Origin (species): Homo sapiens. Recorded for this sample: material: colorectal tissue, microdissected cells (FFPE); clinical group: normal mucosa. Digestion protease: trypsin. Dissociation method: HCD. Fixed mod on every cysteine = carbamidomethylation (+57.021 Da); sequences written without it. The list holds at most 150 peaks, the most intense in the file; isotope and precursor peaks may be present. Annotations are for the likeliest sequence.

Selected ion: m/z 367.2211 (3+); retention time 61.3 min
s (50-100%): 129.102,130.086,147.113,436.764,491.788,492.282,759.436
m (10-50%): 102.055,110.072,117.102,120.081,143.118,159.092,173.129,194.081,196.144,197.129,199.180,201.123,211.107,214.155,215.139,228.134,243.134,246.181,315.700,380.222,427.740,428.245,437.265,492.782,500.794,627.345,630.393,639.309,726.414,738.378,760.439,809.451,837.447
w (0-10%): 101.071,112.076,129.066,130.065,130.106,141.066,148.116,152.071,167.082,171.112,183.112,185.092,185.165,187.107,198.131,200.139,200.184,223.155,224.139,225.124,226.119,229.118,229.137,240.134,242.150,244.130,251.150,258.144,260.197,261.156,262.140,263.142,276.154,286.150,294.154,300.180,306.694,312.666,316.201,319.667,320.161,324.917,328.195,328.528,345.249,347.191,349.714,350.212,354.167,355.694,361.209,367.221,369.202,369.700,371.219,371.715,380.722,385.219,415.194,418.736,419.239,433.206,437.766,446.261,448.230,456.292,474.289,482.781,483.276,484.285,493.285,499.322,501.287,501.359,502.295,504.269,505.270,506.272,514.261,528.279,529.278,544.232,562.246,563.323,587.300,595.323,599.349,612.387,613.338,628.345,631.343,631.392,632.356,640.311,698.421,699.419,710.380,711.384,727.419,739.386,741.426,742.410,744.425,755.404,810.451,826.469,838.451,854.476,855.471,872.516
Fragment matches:
492.282: y8-NH3++
147.113: y1+
436.764: y7++
129.102: y1-H2O+
491.788: y8-H2O++
130.086: y1-NH3+
759.436: y6+
492.782: y8-NH3++ isotope
630.393: y5+
437.265: y7++ isotope
228.134: b2+
246.181: y2+
837.447: b7-NH3+
211.107: b2-NH3+
215.139: LE-CO internal
738.378: b6-NH3+
173.129: y3++
427.740: b7++
102.055: imm(E)
760.439: y6+ isotope
380.222: y6++
315.700: y5++
214.155: QL-CO internal
500.794: y8++
243.134: LE internal
428.245: b7++ isotope
225.124: LE-H2O internal
741.426: y6-H2O+
528.279: LEER internal
101.071: imm(Q)
854.476: b7+
484.285: ERVV internal
838.451: b7-NH3+ isotope
631.392: y5+ isotope
371.219: y6-H2O++
742.410: y6-NH3+
493.285: y8-NH3++ 2nd isotope
418.736: b7-H2O++
380.722: y6++ isotope
872.516: y7+
369.202: b6-H2O++
242.150: QL internal
612.387: y5-H2O+
415.194: EER internal
286.150: ER internal
316.201: y5++ isotope
739.386: b6-NH3+ isotope
200.139: a2+
130.106: y1-H2O+ isotope
514.261: EERV internal
148.116: y1+ isotope
755.404: b6+
385.219: ERV internal
419.239: b7-H2O++ isotope
306.694: y5-H2O++
367.221: precursor+++
529.278: LEER internal isotope
229.137: b2+ isotope
369.700: b6-H2O++ isotope
345.249: y3+
437.766: y7++ 2nd isotope
Proposed peptide: VQLEERVVK
ID confidence: almost certain
Also possible: none
PTMs: none | Monoisotopic mass: 1098.6397 Da | Precursor error: +1.6 ppm | Bond coverage: 7 of 8 | Order taken from the database: E5-R6